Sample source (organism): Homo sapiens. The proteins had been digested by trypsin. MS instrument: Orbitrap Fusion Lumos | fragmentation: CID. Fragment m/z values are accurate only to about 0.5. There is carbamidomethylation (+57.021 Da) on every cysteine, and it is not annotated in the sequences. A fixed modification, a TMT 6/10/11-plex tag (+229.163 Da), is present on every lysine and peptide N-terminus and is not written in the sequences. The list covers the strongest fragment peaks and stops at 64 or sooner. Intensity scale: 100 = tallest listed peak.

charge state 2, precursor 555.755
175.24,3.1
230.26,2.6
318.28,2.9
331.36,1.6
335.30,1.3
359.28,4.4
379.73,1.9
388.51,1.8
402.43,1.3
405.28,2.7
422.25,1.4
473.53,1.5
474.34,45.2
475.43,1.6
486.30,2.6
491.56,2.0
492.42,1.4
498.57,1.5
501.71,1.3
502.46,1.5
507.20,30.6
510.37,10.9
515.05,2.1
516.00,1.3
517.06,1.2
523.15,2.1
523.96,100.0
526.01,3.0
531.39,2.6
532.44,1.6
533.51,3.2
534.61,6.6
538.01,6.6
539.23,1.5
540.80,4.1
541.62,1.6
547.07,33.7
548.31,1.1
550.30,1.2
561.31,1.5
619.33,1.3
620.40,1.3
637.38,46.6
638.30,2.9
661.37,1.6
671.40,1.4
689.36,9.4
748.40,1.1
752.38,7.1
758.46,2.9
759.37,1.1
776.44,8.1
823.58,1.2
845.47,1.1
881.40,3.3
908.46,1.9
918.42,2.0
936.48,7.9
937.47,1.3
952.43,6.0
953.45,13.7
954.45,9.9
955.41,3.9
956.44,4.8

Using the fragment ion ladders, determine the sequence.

In neutral form, the 2+ precursor at m/z 555.755 has a mass of 1109.495 Da.

y series (read from the C-terminus; start 19.018, water plus a proton):
y1 175.24: +156.22 = R
y(n) 637.38: +462.14 = a gap, not read here
y(n) 752.38: +115.00 = D
MH+ - last y ion: 358.12 = E with the terminal +229.16

Start at 1.007 (a proton) and follow the b series from the N-terminus:
b1 359.28: +358.27 = E with the terminal +229.16
b2 474.34: +115.06 = D
b4 689.36: +215.02 = a gap (could be N + T, or Q + S, in either order)
b5 776.44: +87.08 = S
b6 936.48: +160.04 = C(+57.02)
The last b ion falls 156.01 short of MH+ minus water, which corresponds to R

Reading, N- to C-terminus: ED<gap 215.02>SCR (unresolved stretches are given as masses).

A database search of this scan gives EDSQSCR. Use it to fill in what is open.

215.02: SQ, 215.091 by calculation
Total: 1109.497 Da calculated, 1109.495 Da from the precursor.

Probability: 99%
Assigned peaks:
175.24: y1
318.28: y2-NH3
359.28: b1
405.28: y3-NH3
474.34: b2
475.43: b2 13C
547.07: prec-H2O^2
637.38: y5
638.30: y5 13C
689.36: b4
752.38: y6
758.46: b5-H2O
776.44: b5
918.42: b6-H2O
936.48: b6
937.47: b6 13C